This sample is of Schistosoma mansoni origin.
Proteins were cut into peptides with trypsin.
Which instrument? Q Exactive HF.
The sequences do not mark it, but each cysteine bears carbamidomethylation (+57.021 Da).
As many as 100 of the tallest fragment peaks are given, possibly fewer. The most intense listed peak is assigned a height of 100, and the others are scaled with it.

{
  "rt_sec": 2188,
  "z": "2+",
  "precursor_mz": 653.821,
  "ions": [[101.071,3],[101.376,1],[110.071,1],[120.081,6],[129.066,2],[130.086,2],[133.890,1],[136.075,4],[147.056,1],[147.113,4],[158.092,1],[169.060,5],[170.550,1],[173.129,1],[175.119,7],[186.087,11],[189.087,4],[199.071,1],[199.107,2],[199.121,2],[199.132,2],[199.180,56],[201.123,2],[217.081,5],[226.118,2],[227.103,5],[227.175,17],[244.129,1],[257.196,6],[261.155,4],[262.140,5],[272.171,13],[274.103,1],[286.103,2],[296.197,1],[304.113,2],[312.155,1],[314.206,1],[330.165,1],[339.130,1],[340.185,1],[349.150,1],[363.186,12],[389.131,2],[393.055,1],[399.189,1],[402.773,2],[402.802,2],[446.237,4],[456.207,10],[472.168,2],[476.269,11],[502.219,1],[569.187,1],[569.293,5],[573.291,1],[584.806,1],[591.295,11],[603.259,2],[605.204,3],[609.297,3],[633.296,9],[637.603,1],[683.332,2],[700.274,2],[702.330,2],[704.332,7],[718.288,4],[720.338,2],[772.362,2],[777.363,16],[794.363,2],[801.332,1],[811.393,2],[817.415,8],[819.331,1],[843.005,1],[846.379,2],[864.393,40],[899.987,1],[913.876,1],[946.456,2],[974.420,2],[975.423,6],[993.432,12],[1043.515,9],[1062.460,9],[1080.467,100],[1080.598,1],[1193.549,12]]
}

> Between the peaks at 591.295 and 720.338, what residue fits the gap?
The separation is 129.043, consistent with glutamate (E) at residue mass 129.043.

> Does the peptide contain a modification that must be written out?
No, none.

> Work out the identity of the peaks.
147.113 y1, 262.140 y2, 363.186 y3, 476.269 y4, 591.295 y5, 720.338 y6, 777.363 y7, 864.393 y8, 993.432 y9, 1080.467 y10, 1193.549 y11, 227.175 b2, 314.206 b3, 130.086 y1-NH3, 244.129 y2-H2O, 573.291 y5-H2O, 702.330 y6-H2O, 846.379 y8-H2O, 975.423 y9-H2O, 1062.460 y10-H2O, 296.197 b3-H2O, 569.293 b6-H2O, 199.180 a2, 173.129 int(LS-CO), 189.087 int(SE-CO), 199.071 int(SE-H2O), 201.123 int(LS), 217.081 int(SE), 274.103 int(ESG), 286.103 int(SES-H2O), 304.113 int(SES), 312.155 int(LSE-H2O), 330.165 int(LSE), 389.131 int(SGED)

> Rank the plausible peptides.
ILSESGEDLTDK - very strong, 99%
Likely also present: GQFSDYYGQNK, 2+, precursor 653.79. Ions: 186.087 b2, 261.155 y2, 446.237 y4, 609.297 y5, 772.362 y6, 974.420 y8